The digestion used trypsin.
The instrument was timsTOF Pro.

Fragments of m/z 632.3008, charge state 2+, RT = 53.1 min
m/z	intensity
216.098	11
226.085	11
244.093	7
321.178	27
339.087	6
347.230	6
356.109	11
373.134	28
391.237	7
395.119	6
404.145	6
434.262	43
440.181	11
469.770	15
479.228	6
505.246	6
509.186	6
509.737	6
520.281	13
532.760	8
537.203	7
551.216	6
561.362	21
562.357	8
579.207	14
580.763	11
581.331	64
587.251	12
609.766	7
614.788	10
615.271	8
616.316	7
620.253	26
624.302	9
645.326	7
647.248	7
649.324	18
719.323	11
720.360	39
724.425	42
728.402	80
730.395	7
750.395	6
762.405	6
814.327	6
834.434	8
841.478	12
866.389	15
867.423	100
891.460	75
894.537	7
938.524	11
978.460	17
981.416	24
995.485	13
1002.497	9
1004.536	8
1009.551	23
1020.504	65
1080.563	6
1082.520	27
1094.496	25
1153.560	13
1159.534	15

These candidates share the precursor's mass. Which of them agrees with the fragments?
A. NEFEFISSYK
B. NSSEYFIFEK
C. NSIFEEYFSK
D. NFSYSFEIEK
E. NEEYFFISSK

NEEYFFISSK (E).

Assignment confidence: 0.99
Interpreted peaks: a2 at 216.098; b2-H2O at 226.085; b2 at 244.093; y3 at 321.178; b3-NH3 at 356.109; b3 at 373.134; y4 at 434.262; int EYF at 440.181; y5 at 581.331; int EYFF at 587.251; y6 at 728.402; y7 at 891.460; y8-H2O at 1002.497; y8 at 1020.504
Further peaks fit a co-eluting peptide: AVLDFVDENDK (2+), giving y5 at 620.253; y6 at 719.323; y7 at 866.389; y8 at 981.416; y9 at 1094.496